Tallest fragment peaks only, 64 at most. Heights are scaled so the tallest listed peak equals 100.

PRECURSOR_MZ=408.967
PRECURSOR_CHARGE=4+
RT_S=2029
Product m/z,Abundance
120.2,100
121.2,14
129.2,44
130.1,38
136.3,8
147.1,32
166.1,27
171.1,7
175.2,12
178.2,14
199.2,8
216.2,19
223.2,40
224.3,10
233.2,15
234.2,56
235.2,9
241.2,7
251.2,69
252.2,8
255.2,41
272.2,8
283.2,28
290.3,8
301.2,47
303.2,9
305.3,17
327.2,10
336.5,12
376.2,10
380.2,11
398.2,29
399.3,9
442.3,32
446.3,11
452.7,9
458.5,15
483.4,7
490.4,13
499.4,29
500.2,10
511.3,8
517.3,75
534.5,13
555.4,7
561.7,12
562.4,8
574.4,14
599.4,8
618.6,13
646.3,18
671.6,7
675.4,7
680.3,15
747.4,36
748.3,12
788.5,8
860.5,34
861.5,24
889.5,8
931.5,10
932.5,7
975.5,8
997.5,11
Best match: FIHLTYRPNDAASK
Estimated probability: 99%
PTMs: none | Chemical formula: C74H113N21O21 | Intensity explained: 34% | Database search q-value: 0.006
Peak assignments:
147.1 → y1 +K
234.2 → y2 +S
305.3 → y3 +A
376.2 → y4 +A
303.2 → y6²⁺ +ND
561.7 → y10²⁺
618.6 → y11²⁺ +L
458.5 → y12³⁺ +H
398.2 → b3 +FIH
931.5 → b7
129.2 → y1-H2O
216.2 → y2-H2O
380.2 → b3-H2O
233.2 → a2
483.4 → a4
511.3 → b4 or y9²⁺
120.2 → imm(F)
136.3 → imm(Y)
399.3 → b3 isotope
932.5 → b7 isotope

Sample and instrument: The specimen is from Synechococcus sp. Sample details: strain: WH7803; genotype: wild type; medium: ASW medium. Digestion enzyme: trypsin. Fragment spectra were generated by HCD and measured on Orbitrap Fusion. Fragment masses are of low resolution, good to about 0.5 m/z.